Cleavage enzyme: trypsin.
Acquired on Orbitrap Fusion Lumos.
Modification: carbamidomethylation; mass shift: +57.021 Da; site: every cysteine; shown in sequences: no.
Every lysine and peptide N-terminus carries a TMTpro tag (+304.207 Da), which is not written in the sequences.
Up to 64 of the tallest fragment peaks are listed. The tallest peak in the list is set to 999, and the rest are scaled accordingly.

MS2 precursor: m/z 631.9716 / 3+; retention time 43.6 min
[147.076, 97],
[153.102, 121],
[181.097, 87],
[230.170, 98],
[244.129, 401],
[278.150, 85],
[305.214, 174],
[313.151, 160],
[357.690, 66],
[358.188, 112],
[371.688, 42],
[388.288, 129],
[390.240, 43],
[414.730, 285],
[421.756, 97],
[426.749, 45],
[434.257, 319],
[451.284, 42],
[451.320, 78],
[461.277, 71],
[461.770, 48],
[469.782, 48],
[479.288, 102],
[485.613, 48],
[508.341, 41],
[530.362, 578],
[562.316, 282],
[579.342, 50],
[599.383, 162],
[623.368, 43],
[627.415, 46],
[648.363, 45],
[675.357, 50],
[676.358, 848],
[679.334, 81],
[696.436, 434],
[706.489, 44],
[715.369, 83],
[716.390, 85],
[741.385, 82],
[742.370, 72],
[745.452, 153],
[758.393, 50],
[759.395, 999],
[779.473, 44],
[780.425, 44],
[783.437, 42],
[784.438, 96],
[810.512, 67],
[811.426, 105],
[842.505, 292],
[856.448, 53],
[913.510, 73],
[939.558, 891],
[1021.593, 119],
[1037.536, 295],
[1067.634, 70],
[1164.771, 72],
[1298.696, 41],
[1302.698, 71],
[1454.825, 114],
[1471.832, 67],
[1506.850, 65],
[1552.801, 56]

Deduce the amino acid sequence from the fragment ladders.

Neutral mass 1892.893 Da (precursor m/z 631.9716, 3+).

y series, read from the C-terminus, starting from water plus a proton (19.018):
y1 147.076: +128.058 = Q
y2 244.129: +97.053 = P
y? 1037.536: +793.407 = a gap, not read here
Final y -> MH+: 856.36 = a gap, not read here

b series | from N-terminus | start H+ (1.007):
b1 434.257: +433.250 = E with the terminal +304.21
b2 562.316: +128.059 = Q
b3 676.358: +114.042 = N

Across the two ladders, b 676.358 to the complement of y 1037.536: 181.01 = T(+79.97)

Putting the steps together: EQNT(ph)<gap 793.407>PQ. This is not a full sequence.

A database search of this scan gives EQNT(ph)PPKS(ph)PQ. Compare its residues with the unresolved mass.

793.407: PPK(tmtpro)S(ph), 793.406 by calculation
Whole peptide: calculated 1892.893 Da, measured 1892.893.

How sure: confident, 99%
What each peak is: y1 at 147.076; y2 at 244.129; tag ion at 305.214; y3-98 at 313.151; y5-98^2+ at 421.756; b1 at 434.257; int. PK at 530.362; b2 at 562.316; int. PPK at 627.415; a3 at 648.363; b3 at 676.358; y4-98 at 745.452; b4-98 at 759.395; y5-98 at 842.505; b5-98 at 856.448; y6-98 at 939.558; y6 at 1037.536; b8-98 at 1552.801